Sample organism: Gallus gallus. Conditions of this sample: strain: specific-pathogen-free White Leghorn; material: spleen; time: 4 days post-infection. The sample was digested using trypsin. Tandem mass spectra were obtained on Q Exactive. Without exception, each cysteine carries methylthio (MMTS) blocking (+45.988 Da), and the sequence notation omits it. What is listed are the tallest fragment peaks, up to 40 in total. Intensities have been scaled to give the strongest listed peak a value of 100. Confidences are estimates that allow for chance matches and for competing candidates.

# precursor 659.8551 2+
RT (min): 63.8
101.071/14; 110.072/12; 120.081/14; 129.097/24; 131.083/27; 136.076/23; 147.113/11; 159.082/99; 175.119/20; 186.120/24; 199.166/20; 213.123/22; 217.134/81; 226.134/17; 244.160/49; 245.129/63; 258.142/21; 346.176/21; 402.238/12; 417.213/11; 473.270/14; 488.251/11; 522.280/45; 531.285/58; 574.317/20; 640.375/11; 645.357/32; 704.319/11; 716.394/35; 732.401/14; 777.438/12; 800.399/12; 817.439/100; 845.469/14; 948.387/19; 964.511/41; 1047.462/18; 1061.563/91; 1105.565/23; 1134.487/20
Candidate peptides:
- SAVPFTAATASAPK: 99%
Elemental formula: C59H95N15O19 | Intensity explained: 60% | Backbone bonds with an ion: 9 of 13 | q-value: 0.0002 | Taxon: Gallus gallus | Observed mass: 1317.696 Da | Stretches of unproven order: S1-V3, S11-P13
Ions assigned: 120.081 imm(F) | 131.083 a2 | 147.113 y1 | 217.134 PF-CO internal | 245.129 PF internal | 258.142 b3 | 346.176 PFT internal | 402.238 y4 | 417.213 PFTA internal | 473.270 y5 | 488.251 PFTAA internal | 522.280 y11-H2O 2+ | 531.285 y11 2+ | 574.317 y6 | 645.357 y7 | 716.394 y8 | 817.439 y9 | 964.511 y10 | 1061.563 y11